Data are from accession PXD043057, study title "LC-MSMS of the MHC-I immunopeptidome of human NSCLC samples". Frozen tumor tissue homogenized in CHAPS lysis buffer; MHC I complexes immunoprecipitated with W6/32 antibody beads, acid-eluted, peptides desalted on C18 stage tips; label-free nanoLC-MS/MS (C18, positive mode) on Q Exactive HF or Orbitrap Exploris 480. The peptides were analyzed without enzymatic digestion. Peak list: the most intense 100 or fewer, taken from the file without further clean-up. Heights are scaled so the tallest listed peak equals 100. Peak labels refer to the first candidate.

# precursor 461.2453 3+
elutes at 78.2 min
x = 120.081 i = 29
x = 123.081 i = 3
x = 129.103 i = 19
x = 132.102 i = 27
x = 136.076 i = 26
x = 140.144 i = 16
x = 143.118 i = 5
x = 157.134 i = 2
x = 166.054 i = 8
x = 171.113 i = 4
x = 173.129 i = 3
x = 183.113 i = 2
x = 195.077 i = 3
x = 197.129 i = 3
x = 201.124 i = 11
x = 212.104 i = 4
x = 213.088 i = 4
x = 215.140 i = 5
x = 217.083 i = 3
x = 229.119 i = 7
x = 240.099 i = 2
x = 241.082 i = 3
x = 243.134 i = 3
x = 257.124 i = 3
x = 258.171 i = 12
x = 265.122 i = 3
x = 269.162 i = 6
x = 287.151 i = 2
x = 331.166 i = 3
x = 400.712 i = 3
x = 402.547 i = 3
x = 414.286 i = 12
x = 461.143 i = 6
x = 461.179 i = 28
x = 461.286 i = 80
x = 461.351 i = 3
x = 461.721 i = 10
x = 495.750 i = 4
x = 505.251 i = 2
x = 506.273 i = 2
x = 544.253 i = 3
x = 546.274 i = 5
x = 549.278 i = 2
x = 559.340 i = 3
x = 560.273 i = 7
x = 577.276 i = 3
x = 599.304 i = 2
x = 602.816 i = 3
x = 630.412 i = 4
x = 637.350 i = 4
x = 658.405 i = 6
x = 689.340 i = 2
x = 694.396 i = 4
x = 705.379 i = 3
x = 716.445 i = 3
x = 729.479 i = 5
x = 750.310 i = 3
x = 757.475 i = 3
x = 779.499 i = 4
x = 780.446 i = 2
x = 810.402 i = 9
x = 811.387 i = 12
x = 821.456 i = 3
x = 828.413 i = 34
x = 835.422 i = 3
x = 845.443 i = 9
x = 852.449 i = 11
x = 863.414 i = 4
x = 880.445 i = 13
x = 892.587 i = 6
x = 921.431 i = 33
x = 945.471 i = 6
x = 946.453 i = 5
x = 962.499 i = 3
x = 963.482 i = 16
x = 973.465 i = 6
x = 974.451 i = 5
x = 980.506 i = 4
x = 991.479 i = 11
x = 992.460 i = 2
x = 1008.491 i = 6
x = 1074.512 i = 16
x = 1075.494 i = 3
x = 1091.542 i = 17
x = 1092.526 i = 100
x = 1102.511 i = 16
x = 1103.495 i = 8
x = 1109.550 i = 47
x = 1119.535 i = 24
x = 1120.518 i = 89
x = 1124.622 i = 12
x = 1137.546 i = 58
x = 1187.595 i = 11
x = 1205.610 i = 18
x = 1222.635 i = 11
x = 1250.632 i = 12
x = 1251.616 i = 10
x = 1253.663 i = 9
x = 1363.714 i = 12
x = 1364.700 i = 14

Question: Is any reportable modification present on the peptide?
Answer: No, none.

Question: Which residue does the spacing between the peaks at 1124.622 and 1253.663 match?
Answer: The peaks are 129.041 apart, matching glutamate (E) with residue mass 129.043.

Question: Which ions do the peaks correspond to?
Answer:
ion	m/z
imm F	120.08
y1	132.10
imm Y	136.08
b2-H2O	240.10
b2-NH3	241.08
b7-H2O²⁺	495.75
b4-NH3	544.25
b8-H2O²⁺	560.27
int. QRYE	577.28
b5	689.34
y6	821.46
b6-NH3	828.41
b6	845.44
a7	980.51
b7-NH3	991.48
b7	1008.49
a8	1109.55
b8-H2O	1119.54
b8-NH3	1120.52
y8	1124.62
b8	1137.55
a9	1222.64
b9	1250.63
y9	1253.66

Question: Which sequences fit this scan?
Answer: QEFRQRYEIL
Match confidence: 0.99
Other candidates: -

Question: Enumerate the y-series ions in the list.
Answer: y1, y6, y8 and y9.

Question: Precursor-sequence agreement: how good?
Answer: The calculated m/z is 461.2456, so the error is -0.7 ppm.

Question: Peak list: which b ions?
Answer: b5, b6, b7, b8 and b9.